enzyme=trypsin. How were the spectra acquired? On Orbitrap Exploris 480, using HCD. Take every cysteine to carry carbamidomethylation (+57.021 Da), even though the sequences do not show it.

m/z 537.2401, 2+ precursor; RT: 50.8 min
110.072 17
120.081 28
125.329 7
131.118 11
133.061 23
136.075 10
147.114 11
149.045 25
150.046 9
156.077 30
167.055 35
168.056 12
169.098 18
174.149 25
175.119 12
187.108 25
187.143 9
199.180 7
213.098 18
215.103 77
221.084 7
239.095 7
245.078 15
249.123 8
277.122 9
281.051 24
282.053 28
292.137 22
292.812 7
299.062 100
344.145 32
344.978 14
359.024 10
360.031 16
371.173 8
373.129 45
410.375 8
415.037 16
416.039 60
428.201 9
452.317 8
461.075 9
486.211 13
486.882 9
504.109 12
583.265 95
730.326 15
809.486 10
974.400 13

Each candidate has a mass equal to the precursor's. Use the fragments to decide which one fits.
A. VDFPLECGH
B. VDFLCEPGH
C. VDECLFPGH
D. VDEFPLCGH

Choice D, VDEFPLCGH.

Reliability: 99%
What each peak is:
y1	156.08
y2	213.10
y3	373.13
y4	486.21
y5	583.27
y5++	292.14
y6	730.33
y8	974.40
b2	215.10
b3	344.15
a2	187.11
DE internal	245.08
PLC internal	371.17
immonium H	110.07
immonium F	120.08